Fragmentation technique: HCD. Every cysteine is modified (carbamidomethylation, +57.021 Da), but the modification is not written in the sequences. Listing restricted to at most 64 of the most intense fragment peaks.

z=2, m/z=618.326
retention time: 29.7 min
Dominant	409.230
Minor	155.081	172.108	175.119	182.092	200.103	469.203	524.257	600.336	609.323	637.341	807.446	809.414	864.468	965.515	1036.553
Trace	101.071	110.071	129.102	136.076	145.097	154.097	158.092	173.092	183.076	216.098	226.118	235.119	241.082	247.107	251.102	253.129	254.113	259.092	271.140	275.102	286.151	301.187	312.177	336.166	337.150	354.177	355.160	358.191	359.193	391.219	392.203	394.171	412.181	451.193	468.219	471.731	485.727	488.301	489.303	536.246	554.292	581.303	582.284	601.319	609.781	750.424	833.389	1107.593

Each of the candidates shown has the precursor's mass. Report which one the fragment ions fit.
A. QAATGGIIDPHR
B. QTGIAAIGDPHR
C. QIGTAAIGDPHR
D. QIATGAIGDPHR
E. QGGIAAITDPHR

Answer: A
Matched b and y ions stand at 13 for A, 6 for B, 6 for C, 6 for D and 7 for E.

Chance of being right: 99%
Annotated peaks: a1 = 101.071; immonium H = 110.071; AT-CO internal = 145.097; AT-H2O internal = 155.081; y1-NH3 = 158.092; a2 = 172.108; AT internal = 173.092; y1 = 175.119; b2-H2O = 182.092; b2-NH3 = 183.076; b2 = 200.103; TGG internal = 216.098; PH internal = 235.119; b3-H2O = 253.129; b3-NH3 = 254.113; b3 = 271.140; y2 = 312.177; b4-H2O = 354.177; b4-NH3 = 355.160; y3-H2O = 391.219; y3-NH3 = 392.203; y3 = 409.230; b5-NH3 = 412.181; b6-H2O = 468.219; b6-NH3 = 469.203; y4 = 524.257; b7-H2O = 581.303; b7-NH3 = 582.284; precursor-H2O^2+ = 609.323; y5 = 637.341; y6 = 750.424; y7 = 807.446; b9-H2O = 809.414; y8 = 864.468; y9 = 965.515; y10 = 1036.553; y11 = 1107.593